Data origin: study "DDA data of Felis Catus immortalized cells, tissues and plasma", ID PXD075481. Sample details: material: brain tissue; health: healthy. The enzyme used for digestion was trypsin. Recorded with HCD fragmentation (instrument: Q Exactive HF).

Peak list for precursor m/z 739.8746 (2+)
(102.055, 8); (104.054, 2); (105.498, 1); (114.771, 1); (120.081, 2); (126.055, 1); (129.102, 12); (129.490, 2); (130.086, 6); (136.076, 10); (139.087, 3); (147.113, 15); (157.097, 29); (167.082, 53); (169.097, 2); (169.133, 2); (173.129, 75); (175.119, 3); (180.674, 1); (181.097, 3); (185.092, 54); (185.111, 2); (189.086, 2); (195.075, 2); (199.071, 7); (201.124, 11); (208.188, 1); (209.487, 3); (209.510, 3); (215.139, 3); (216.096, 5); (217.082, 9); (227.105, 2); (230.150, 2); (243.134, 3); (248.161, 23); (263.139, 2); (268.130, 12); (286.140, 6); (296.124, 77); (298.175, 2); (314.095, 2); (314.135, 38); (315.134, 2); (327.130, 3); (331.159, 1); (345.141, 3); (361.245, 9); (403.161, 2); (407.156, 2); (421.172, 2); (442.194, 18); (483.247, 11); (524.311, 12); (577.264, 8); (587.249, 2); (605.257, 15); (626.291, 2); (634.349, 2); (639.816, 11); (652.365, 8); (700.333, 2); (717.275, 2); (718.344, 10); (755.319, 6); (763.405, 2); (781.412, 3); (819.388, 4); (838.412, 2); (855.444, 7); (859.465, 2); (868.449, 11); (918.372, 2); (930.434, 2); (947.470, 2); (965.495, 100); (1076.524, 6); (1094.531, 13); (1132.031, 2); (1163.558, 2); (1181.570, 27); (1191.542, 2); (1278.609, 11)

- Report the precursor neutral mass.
  1477.735 Da, found by subtracting 1.00728 from the m/z and multiplying the difference by 2.

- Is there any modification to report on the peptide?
  Negative.

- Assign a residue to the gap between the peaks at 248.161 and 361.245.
  The residue mass of leucine or isoleucine (L/I) is 113.084, which matches the gap of 113.084.

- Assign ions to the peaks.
  147.113 y1, 248.161 y2, 361.245 y3, 524.311 y4, 652.365 y5, 781.412 y6, 868.449 y7, 965.495 y8, 483.247 y8 2+, 1094.531 y9, 1181.570 y10, 1278.609 y11, 639.816 y11 2+, 201.124 b2, 298.175 b3, 129.102 y1-H2O, 130.086 y1-NH3, 230.150 y2-H2O, 634.349 y5-H2O, 763.405 y6-H2O, 947.470 y8-H2O, 1076.524 y9-H2O, 1163.558 y10-H2O, 173.129 a2, 157.097 int PS-CO, 167.082 int PS-H2O, 185.092 int PS, 189.086 int SE-CO, 199.071 int SE-H2O, 215.139 int LT, 217.082 int SE, 227.105 int EP, 296.124 int PSE-H2O, 314.135 int PSE, 327.130 int SEQ-H2O, 345.141 int SEQ, 403.161 int EQY-H2O, 421.172 int EQY, 442.194 int PSEQ, 605.257 int PSEQY, 718.344 int PSEQYL, 102.055 imm(E), 136.076 imm(Y)

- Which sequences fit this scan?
  1) SLPSEPSEQYLTK (very strong)

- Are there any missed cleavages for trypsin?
  No missed cleavages.

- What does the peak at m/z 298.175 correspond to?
  The ion b3 gives the peak at m/z 298.175; it corresponds to the first 3 residues (SLP), charge 1+.

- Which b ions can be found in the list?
  b2 and b3.